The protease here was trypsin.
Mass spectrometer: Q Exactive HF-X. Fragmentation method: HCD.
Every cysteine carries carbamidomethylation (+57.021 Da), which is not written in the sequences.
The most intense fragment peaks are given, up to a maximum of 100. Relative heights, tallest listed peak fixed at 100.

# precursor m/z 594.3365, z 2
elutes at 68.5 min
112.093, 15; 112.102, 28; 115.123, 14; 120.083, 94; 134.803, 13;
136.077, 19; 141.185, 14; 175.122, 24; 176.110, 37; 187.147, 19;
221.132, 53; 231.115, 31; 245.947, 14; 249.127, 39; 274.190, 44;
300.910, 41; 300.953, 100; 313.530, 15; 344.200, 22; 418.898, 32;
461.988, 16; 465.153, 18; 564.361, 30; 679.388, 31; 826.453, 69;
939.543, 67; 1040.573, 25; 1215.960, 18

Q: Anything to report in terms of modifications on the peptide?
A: Modifications to report: none.

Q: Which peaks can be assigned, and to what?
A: 120.083 is immonium F | 136.077 is immonium Y | 175.122 is y1 | 221.132 is a2 | 231.115 is b2-H2O | 249.127 is b2 | 344.200 is b3-H2O | 564.361 is y4 | 679.388 is y5 | 826.453 is y6 | 939.543 is y7 | 1040.573 is y8

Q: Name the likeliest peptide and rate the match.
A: FTLFDYLLR
Assignment confidence: confident